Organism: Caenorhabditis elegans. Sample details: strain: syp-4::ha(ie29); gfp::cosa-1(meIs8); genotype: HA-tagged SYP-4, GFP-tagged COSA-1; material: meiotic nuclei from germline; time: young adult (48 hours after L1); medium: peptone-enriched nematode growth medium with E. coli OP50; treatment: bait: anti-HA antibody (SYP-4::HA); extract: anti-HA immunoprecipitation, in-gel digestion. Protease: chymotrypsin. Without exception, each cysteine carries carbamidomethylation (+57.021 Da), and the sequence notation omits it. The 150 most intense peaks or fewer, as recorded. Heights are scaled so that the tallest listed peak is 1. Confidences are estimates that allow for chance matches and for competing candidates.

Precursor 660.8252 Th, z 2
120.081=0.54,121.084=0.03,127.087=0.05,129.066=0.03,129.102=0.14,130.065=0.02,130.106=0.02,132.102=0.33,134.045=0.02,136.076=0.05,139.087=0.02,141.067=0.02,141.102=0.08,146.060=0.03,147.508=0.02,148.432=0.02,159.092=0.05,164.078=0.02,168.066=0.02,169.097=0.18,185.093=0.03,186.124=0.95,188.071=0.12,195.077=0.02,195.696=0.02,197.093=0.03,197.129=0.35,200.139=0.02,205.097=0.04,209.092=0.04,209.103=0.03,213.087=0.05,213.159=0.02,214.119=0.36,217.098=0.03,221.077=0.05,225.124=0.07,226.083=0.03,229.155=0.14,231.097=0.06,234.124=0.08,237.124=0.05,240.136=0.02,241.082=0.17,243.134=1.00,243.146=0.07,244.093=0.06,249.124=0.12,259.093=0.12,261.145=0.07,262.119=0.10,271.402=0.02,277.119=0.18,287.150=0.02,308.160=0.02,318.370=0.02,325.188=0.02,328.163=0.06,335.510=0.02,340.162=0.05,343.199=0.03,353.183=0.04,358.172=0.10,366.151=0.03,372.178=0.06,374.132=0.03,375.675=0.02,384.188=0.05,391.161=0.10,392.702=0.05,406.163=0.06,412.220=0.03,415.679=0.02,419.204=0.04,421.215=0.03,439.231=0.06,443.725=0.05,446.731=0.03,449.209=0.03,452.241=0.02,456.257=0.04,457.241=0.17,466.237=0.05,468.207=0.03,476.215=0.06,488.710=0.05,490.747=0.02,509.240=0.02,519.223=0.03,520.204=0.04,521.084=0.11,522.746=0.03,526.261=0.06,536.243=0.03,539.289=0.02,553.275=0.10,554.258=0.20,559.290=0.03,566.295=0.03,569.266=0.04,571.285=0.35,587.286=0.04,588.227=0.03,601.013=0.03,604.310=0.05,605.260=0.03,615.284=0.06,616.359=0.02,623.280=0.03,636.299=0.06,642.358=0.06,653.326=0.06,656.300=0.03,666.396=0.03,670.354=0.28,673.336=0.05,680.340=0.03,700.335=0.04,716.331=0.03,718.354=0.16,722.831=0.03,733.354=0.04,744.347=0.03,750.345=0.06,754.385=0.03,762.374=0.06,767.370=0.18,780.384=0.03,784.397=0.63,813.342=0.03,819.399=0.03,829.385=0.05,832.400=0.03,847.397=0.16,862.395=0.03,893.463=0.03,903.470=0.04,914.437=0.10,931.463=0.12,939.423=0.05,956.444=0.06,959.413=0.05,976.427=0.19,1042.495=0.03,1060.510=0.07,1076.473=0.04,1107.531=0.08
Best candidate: NVNKDVNFEEL
Est. probability: 0.99
PTMs: none
Error: +0.1 ppm
Matched intensity: 61%
Bond coverage: 9 of 10
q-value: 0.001
Termini: one end was not made by the enzyme
Order not fixed by the main ion series: N1-V2
Peak labels: 120.081 -> imm F | 121.084 -> imm F isotope | 132.102 -> y1+ | 186.124 -> a2+ | 197.093 -> b2-NH3+ | 214.119 -> b2+ | 231.097 -> int(EE-CO) | 234.124 -> int(NF-CO) | 241.082 -> int(EE-H2O) | 243.134 -> y2-H2O+ | 243.146 -> int(NK) | 249.124 -> int(FE-CO) | 259.093 -> int(EE) | 261.145 -> y2+ | 262.119 -> int(NF) | 277.119 -> int(FE) | 328.163 -> b3+ | 343.199 -> int(KDV) | 358.172 -> int(NKD) | 372.178 -> y3-H2O+ | 384.188 -> b7-NH3++ | 391.161 -> int(NFE) | 392.702 -> b7++ | 406.163 -> int(FEE) | 439.231 -> b4-NH3+ | 456.257 -> b4+ | 457.241 -> int(VNKD) | 466.237 -> b8++ | 476.215 -> int(DVNF) | 520.204 -> int(NFEE) | 553.275 -> b5-H2O+ | 554.258 -> b5-NH3+ | 571.285 -> b5+ | 642.358 -> a6+ | 653.326 -> b6-NH3+ | 670.354 -> b6+ | 767.370 -> b7-NH3+ | 784.397 -> b7+ | 903.470 -> a8+ | 914.437 -> b8-NH3+ | 931.463 -> b8+ | 1042.495 -> b9-H2O+ | 1060.510 -> b9+ | 1107.531 -> y9+